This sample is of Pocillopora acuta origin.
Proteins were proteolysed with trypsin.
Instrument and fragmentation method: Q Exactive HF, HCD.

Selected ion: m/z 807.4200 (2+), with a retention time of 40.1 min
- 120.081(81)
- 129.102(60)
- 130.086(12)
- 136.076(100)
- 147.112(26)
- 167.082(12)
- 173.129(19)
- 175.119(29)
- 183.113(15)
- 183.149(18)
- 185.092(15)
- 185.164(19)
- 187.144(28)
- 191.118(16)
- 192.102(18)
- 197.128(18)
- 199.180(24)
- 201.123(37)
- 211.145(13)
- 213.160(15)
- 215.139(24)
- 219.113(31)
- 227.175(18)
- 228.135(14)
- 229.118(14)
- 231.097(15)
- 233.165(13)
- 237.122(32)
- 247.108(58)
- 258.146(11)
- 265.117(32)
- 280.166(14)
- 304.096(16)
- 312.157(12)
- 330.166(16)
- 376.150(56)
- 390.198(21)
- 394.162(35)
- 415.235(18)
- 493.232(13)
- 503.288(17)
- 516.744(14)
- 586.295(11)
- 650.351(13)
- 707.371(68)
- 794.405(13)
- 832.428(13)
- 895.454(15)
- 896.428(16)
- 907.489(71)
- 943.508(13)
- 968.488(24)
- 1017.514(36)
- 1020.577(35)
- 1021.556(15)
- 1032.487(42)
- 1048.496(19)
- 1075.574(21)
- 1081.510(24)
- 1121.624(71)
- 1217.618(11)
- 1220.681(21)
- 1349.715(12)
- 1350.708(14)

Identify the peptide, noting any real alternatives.
YTEVTLTVGFLNEK [good, 90%]

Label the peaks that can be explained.
imm F at 120.081, y1-H2O at 129.102, y1-NH3 at 130.086, imm Y at 136.076, y1 at 147.112, VT-CO internal at 173.129, VT-H2O internal at 183.113, TL-CO internal at 187.144, TL-H2O internal at 197.128, VT internal at 201.123, TL internal at 215.139, LN internal at 228.135, EV internal at 229.118, TE internal at 231.097, a2 at 237.122, b2-H2O at 247.108, y2-H2O at 258.146, b2 at 265.117, TEV-H2O internal at 312.157, TEV internal at 330.166, b3-H2O at 376.150, y3 at 390.198, b3 at 394.162, b4 at 493.232, y4 at 503.288, y5 at 650.351, b6 at 707.371, b8 at 907.489, y9 at 1020.577, y10 at 1121.624, y11 at 1220.681, y12 at 1349.715, y12 iso1 at 1350.708

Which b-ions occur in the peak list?
b2, b3, b4, b6 and b8.

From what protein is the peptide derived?
5'-nucleotidase (pdam_00011577, A0A3M6TID4, Pocillopora damicornis), residues 268 to 281; it is shared, with other genes numbering 1.

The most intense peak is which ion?
It is imm Y at m/z 136.076: the immonium ion of tyrosine.

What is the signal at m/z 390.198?
m/z 390.198 is identified as y3, representing the last 3 residues (NEK), charge 1+.